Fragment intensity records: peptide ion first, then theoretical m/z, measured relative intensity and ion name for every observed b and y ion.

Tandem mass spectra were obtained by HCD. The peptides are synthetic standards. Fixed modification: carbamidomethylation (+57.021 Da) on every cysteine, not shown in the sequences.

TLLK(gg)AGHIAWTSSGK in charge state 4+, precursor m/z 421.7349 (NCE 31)
147.113 <44> (y1), 189.603 <5> (y4 2+), 204.134 <50> (y2), 215.139 <85> (b2), 240.127 <6> (y5 2+), 291.166 <65> (y3), 328.223 <7> (b3), 378.198 <100> (y4), 418.243 <5> (b7 2+), 479.246 <45> (y5)
490.600 <13> (y13 3+), 493.756 <12> (y9 2+), 494.268 <6> (b13 3+), 522.267 <9> (y10 2+), 557.786 <27> (y11 2+), 603.343 <6> (b10 2+), 665.325 <43> (y6), 678.855 <24> (y12 2+), 736.362 <49> (y7), 835.478 <7> (b7)
849.446 <18> (y8), 1019.600 <8> (b9), 1043.527 <5> (y10), 1114.564 <4> (y11)

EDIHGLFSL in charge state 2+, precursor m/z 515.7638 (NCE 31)
132.102 <83> (y1), 219.134 <100> (y2), 495.220 <20> (b4), 552.241 <41> (b5), 665.325 <56> (b6), 812.394 <28> (b7), 899.426 <23> (b8)

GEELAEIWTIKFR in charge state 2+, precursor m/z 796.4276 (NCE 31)
175.119 <10> (y1), 187.071 <48> (b2), 316.114 <64> (b3), 322.187 <15> (y2), 425.750 <4> (y6 2+), 429.198 <19> (b4), 450.282 <23> (y3), 482.292 <4> (y7 2+), 500.235 <15> (b5), 546.814 <8> (y8 2+)
563.366 <13> (y4), 582.332 <14> (y9 2+), 629.278 <21> (b6), 638.874 <19> (y10 2+), 664.414 <35> (y5), 703.396 <17> (y11 2+), 742.362 <9> (b7), 767.917 <3> (y12 2+), 850.493 <100> (y6), 928.441 <4> (b8)
963.577 <57> (y7), 1029.489 <2> (b9), 1092.620 <70> (y8), 1163.657 <73> (y9), 1276.741 <17> (y10), 1405.784 <5> (y11), 1417.736 <1> (b12)

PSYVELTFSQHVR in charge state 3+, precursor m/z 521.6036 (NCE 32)
175.119 <37> (y1), 185.092 <46> (b2), 206.127 <8> (y3 2+), 274.187 <21> (y2), 313.672 <14> (y5 2+), 348.155 <30> (b3), 387.206 <27> (y6 2+), 411.246 <38> (y3), 437.730 <21> (y7 2+), 447.224 <22> (b4)
494.272 <14> (y8 2+), 539.305 <33> (y4), 558.793 <16> (y9 2+), 576.266 <38> (b5), 608.328 <20> (y10 2+), 626.337 <100> (y5), 689.350 <22> (b6), 689.859 <11> (y11 2+), 733.375 <13> (y12 2+), 773.405 <78> (y6)
790.398 <6> (b7), 874.453 <65> (y7), 987.537 <25> (y8), 1116.580 <28> (y9), 1215.648 <7> (y10)

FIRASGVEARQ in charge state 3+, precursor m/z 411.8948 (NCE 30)
147.076 <11> (y1), 261.160 <2> (b2), 301.666 <1> (y5 2+), 303.178 <8> (y2), 374.215 <45> (y3), 417.261 <4> (b3), 487.262 <27> (y9 2+), 503.257 <100> (y4), 543.804 <32> (y10 2+), 544.304 <19> (b10 2+)
575.330 <6> (b5), 602.326 <8> (y5), 632.352 <88> (b6), 659.347 <4> (y6), 731.420 <16> (b7), 817.416 <2> (y8)